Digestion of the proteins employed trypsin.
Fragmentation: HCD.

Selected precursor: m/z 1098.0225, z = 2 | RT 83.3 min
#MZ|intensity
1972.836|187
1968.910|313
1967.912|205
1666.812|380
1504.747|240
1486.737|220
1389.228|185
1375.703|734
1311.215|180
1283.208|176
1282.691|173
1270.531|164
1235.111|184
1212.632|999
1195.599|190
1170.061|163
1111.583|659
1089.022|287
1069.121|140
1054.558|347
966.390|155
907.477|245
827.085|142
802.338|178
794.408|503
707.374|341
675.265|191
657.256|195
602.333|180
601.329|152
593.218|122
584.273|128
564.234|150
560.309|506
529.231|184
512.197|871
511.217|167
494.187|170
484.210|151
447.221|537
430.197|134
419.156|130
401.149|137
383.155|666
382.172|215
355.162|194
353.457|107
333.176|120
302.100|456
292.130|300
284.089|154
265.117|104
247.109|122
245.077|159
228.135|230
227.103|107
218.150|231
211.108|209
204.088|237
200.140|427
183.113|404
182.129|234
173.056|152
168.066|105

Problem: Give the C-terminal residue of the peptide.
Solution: Lysine, written K.

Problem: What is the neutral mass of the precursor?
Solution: (m/z − 1.00728) × 2 = 2194.030 Da.

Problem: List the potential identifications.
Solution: QVGDEYQYTGFLSFLNDAK
Confidence: 99%
Also possible: nothing close

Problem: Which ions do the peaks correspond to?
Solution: 173.056 is internal GD | 200.140 is a2 | 211.108 is b2-NH3 | 218.150 is y2 | 228.135 is b2 | 245.077 is internal DE | 247.109 is internal YT-H2O | 265.117 is internal YT | 284.089 is internal GDE-H2O | 292.130 is internal YQ | 302.100 is internal GDE | 333.176 is y3 | 382.172 is b4-H2O | 383.155 is b4-NH3 | 430.197 is y4-NH3 | 447.221 is y4 | 511.217 is b5-H2O | 512.197 is b5-NH3 | 529.231 is b5 | 560.309 is y5 | 675.265 is b6-NH3 | 707.374 is y6 | 794.408 is y7 | 802.338 is b7-H2O | 907.477 is y8 | 966.390 is b8-NH3 | 1054.558 is y9 | 1089.022 is p-H2O^2 | 1111.583 is y10 | 1195.599 is y11-NH3 | 1212.632 is y11 | 1270.531 is b11-H2O | 1375.703 is y12 | 1486.737 is y13-NH3 | 1666.812 is y14 | 1967.912 is y17 | 1968.910 is y17 13C